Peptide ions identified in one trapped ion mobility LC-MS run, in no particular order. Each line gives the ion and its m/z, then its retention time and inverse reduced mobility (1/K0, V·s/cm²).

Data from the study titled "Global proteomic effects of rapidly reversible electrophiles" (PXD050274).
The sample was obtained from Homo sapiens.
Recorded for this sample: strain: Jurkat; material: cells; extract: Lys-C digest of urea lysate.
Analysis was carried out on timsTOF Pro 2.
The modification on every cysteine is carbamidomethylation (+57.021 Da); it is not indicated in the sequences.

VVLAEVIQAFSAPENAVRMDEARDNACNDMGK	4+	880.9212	45.2	1.033
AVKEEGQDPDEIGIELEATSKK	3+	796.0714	28.9	1.001
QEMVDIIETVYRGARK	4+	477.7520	38.3	0.723
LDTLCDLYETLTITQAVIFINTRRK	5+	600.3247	55.0	0.801
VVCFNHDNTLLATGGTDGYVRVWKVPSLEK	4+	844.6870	37.6	1.032
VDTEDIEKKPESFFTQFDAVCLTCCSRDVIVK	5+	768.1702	40.7	0.936